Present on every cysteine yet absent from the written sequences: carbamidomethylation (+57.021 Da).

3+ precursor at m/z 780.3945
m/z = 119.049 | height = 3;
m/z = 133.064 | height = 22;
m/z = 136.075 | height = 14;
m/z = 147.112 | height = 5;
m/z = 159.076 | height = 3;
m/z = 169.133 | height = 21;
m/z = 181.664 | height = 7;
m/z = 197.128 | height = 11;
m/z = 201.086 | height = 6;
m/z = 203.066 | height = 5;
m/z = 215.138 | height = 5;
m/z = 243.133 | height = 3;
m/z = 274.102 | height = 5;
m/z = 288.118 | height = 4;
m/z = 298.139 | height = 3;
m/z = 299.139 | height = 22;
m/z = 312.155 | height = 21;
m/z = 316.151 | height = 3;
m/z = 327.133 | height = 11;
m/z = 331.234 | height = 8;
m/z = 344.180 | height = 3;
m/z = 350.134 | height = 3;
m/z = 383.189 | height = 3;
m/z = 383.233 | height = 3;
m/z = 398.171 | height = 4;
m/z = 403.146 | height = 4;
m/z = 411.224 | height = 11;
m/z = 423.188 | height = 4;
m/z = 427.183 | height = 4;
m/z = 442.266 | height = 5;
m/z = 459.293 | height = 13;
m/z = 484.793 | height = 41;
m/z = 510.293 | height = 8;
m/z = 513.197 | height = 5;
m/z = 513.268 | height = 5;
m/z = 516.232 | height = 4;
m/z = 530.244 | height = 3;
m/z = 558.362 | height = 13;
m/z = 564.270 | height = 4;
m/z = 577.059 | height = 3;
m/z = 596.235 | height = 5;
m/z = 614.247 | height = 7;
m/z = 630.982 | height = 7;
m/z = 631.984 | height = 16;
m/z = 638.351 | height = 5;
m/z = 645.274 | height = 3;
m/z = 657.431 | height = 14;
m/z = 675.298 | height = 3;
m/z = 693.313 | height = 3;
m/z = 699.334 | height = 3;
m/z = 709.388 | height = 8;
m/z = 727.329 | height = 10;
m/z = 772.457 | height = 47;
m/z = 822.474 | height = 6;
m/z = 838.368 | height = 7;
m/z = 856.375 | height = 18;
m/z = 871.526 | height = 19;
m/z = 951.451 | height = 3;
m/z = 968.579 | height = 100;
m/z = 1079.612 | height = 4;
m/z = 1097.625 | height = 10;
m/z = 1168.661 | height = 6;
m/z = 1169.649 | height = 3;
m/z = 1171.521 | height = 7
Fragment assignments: 147.112 is y1 +K | 331.234 is y3 +AL | 459.293 is y4 +Q | 558.362 is y5 +V | 657.431 is y6 +V | 772.457 is y7 +D | 871.526 is y8 +V | 968.579 is y9 +P | 484.793 is y9^2 | 1097.625 is y10 +E | 1168.661 is y11 +A | 327.133 is b2 +YY | 398.171 is b3 +A | 513.197 is b4 +D | 614.247 is b5 +T | 727.329 is b6 +I | 856.375 is b7 +E | 1171.521 is b10 +LSD | 442.266 is y4-NH3 | 1079.612 is y10-H2O | 596.235 is b5-H2O | 838.368 is b7-H2O | 951.451 is b8-H2O | 299.139 is a2 | 699.334 is a6 | 169.133 is internal-PV-CO | 197.128 is internal-PV | 201.086 is internal-AE | 203.066 is internal-SD | 215.138 is internal-TI | 243.133 is internal-IE | 274.102 is internal-SDA | 288.118 is internal-ADT | 298.139 is internal-AEP | 312.155 is internal-PVD | 316.151 is internal-LSD | 344.180 is internal-TIE | 350.134 is internal-YAD | 403.146 is internal-SDAE | 411.224 is internal-PVDV | 510.293 is internal-PVDVV | 638.351 is internal-PVDVVQ | 136.075 is imm Y
Call: YYADTIELSDAEPVDVVQALK (confidence 99%)
Modifications: none
Monoisotopic mass: 2338.1580 Da
Error: +1.6 ppm
Matched intensity: 82%
Bonds covered: 16 of 20
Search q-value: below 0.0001
Measured neutral mass: 2338.162 Da

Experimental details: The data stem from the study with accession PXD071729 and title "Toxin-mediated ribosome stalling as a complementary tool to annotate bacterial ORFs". Species sampled: Mycobacterium tuberculosis H37Rv. Digested with trypsin. The instrument used was Orbitrap Eclipse.